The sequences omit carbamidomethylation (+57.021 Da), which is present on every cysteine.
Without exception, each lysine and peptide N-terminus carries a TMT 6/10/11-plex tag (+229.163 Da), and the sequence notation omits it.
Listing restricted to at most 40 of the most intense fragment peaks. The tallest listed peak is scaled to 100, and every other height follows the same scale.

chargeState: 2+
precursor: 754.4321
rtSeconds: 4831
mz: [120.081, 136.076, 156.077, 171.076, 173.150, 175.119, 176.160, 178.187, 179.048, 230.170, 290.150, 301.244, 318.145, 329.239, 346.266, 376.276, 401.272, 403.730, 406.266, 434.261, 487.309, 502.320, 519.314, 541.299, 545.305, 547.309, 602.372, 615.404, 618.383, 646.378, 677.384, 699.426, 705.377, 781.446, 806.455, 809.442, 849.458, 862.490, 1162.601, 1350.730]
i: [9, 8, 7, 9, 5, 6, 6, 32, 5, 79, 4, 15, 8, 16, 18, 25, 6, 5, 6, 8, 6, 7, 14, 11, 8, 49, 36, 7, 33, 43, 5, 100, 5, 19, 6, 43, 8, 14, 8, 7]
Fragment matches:
y1	376.276
y3	602.372
y4	699.426
y5	862.490
b1	329.239
b2	547.309
b3	646.378
b4	809.442
y2-H2O	487.309
y7-NH3	1162.601
a1	301.244
a2	519.314
a3	618.383
a4	781.446
W[Dioxidation]V-CO internal	290.150
W[Dioxidation]V internal	318.145
imm Y	136.076
tag ion	230.170
Hits:
1. VW[Dioxidation]VYPPEK (prob. 90%)
Modified residues: dioxidation on W2; Chemical formula: C67[13C]8H112N12[15N]2O18; Monoisotopic mass: 1506.8488 Da; Precursor error: +0.6 ppm; Explained intensity: 74%; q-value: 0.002; From protein: Hemopexin (HPX, P02790); Residues: 116-123; Order not shown by the fragments: P6-E7

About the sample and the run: The sample derives from Homo sapiens. Micro-dissected arteriolar rings lysed in urea/thiourea/CHAPS buffer, FASP tryptic digestion, TMT 10-plex labelling, pooled, high-pH reverse-phase offline fractionation, low-pH nano-LC-MS/MS with data-dependent top-15 HCD on Orbitrap. Enzymatic digestion was performed using trypsin. Fragmentation: HCD; instrument: Q Exactive.